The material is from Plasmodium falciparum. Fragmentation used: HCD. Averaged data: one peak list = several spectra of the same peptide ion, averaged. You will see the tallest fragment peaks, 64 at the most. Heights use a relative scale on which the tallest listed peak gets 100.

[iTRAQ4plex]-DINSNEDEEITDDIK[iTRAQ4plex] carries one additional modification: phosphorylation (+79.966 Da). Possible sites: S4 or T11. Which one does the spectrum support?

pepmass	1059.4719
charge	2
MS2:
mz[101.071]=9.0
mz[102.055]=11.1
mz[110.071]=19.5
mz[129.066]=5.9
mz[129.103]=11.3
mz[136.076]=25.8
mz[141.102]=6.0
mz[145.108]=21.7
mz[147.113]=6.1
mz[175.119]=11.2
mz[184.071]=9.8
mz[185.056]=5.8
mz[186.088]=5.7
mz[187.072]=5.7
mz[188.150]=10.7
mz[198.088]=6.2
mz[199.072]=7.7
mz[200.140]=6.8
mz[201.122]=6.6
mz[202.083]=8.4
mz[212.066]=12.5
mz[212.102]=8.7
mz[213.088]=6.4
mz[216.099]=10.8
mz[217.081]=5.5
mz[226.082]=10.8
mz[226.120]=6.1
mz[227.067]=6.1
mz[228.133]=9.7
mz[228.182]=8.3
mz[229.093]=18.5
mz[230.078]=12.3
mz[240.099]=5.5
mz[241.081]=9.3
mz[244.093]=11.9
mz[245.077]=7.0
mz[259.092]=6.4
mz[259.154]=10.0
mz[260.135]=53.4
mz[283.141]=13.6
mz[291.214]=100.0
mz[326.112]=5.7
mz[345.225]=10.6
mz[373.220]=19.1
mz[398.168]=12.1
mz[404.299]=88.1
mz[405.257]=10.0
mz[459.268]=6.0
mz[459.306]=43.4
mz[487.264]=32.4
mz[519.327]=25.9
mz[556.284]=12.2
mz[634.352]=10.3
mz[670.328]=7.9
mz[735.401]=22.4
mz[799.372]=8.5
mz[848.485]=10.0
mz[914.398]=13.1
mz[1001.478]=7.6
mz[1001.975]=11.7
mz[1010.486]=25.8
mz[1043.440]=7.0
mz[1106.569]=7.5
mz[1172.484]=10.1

The site is S4: [iTRAQ4plex]-DINS[Phospho]NEDEEITDDIK[iTRAQ4plex]. y(5) at 735.401, y(6) at 848.485 and y(8) at 1106.569: consistent with S4, not with T11.

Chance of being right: 0.99
Annotation: [(291.21, "y(1)"), (404.30, "y(2)"), (260.14, "b(1)"), (487.26, "b(3)"), (519.33, "y(3)"), (1010.49, "prec-H3PO4^2"), (735.40, "y(5)"), (145.11, "whole tag"), (373.22, "b(2)"), (914.40, "b(7)-H3PO4"), (556.28, "b(4)-H3PO4"), (244.09, "NE internal"), (102.06, "immonium E"), (216.10, "NE-CO internal"), (226.08, "NE-H2O internal"), (345.23, "a(2)"), (634.35, "y(4)"), (1172.48, "b(9)-H3PO4"), (848.49, "y(6)"), (228.13, "IN internal"), (241.08, "EE-H2O internal"), (799.37, "b(6)-H3PO4"), (670.33, "b(5)-H3PO4"), (199.07, "TD-H2O internal"), (1106.57, "y(8)"), (1043.44, "b(8)-H3PO4"), (245.08, "ED internal"), (200.14, "IN-CO internal"), (259.09, "EE internal"), (227.07, "ED-H2O internal"), (459.27, "a(3)"), (217.08, "TD internal")]